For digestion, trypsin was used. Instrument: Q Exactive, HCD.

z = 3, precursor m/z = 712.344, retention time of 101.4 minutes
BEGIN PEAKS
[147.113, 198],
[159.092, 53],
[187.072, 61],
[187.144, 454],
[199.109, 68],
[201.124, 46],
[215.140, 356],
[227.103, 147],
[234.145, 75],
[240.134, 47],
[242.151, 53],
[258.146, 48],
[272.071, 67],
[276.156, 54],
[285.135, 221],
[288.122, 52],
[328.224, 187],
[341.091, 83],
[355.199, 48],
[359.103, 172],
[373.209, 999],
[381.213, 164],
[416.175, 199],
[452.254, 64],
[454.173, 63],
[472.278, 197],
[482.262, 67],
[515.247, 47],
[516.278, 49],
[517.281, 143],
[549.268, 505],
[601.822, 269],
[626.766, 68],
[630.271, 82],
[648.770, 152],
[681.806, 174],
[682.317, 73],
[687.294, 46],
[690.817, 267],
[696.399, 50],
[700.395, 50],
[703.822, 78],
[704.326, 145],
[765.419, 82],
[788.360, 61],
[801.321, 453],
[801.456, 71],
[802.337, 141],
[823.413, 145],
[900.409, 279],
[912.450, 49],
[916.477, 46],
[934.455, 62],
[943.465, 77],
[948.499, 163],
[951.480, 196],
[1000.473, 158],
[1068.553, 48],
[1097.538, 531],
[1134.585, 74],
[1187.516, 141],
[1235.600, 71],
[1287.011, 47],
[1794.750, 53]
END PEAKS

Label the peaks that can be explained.
147.113	y(1) +K
276.156	y(2) +E
373.209	y(3) +P
472.278	y(4) +V
700.395	y(6) +DL
948.499	y(8) +FT
285.135	b(2) +FH
416.175	b(3) +M
515.247	b(4) +V
630.271	b(5) +D
687.294	b(6) +G
900.409	b(8) +NV
1187.516	b(11) +TGE
258.146	y(2)-H2O
355.199	y(3)-H2O
288.122	int TGE

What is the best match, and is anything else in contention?
FHMVDGNVTGEFTDLVPEK
Confidence: secure
Competing matches: nothing close

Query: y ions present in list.
y1, y2, y3, y4, y6 and y8.

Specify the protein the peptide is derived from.
Activator of 90 kDa heat shock protein ATPase homolog 1 (Ahsa1, Q8BK64), residues 250 to 268.

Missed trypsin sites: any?
There are none.